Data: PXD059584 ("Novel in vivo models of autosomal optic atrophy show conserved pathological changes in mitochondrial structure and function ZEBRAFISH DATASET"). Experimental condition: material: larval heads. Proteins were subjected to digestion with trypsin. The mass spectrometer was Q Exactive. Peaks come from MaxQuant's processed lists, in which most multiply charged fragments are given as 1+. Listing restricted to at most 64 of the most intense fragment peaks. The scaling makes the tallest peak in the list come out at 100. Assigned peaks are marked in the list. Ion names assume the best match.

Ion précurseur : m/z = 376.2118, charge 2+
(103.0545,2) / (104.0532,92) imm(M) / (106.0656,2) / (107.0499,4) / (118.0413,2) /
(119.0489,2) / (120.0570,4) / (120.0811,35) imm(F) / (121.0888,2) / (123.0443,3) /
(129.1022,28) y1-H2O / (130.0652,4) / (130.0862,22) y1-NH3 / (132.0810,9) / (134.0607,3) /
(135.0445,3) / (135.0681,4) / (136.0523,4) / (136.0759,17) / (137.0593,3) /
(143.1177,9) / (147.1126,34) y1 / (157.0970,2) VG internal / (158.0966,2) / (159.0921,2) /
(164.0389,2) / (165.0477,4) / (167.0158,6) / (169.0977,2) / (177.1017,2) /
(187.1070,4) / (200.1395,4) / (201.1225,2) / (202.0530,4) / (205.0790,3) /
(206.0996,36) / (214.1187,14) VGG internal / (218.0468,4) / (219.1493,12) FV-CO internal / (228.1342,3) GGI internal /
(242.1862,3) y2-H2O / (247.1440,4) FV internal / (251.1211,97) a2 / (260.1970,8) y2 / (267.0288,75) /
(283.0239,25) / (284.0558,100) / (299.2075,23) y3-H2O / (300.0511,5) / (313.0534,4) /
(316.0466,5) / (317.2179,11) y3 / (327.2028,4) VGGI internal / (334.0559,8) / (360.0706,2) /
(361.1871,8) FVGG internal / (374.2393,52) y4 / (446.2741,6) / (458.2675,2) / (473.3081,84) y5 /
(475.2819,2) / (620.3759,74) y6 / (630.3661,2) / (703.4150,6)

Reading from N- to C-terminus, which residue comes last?
K = lysine.

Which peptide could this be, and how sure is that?
MFVGGIK, very high

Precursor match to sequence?
Taking 376.2122 as the calculated m/z, the error equals -1.0 ppm.

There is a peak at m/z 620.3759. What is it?
m/z 620.3759 represents y6, namely the last 6 residues (FVGGIK), charge 1+.

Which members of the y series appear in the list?
y1, y2, y3, y4, y5 and y6.